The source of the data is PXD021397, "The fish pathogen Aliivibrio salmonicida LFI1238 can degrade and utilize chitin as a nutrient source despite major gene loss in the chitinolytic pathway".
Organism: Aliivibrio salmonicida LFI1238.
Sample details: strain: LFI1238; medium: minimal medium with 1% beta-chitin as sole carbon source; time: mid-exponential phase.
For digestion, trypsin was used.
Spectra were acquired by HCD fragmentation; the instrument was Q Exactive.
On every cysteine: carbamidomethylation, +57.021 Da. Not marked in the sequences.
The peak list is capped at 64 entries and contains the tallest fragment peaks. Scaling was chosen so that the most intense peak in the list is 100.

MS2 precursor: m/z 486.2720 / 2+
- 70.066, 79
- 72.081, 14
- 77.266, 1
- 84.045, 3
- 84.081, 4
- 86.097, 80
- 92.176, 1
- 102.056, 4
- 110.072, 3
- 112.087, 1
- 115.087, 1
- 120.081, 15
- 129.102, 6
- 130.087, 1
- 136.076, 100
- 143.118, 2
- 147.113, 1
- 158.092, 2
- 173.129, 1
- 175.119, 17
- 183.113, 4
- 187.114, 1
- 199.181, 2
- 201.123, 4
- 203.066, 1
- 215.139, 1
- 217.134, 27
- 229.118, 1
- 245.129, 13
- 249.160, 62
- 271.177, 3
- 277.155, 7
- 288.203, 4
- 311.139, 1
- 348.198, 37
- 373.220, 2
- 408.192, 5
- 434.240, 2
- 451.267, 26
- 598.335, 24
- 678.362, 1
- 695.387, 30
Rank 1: LYPFYIR 99%
Molecular formula: C50H70N10O10 | Calculated mass: 970.5276 Da | Intensity explained: 90% | Bond coverage: 5 of 6 | Source protein: Siderophore biosynthetis protein (iucD, B6EP93) | Position in protein: 84-90 | Stretches of unproven order: L1-Y2
Peak annotations:
136.076 → Y immonium
86.097 → L/I immonium
70.066 → P immonium
249.160 → a2
348.198 → y5^2
695.387 → y5
217.134 → PF-28 internal
451.267 → y3
598.335 → y4
175.119 → y1
120.081 → F immonium
245.129 → PF internal
277.155 → b2
408.192 → YPF internal
288.203 → y2
271.177 → y2-17
434.240 → y3-17
158.092 → y1-17
678.362 → y5-17
311.139 → FY internal
112.087 → R-17 immonium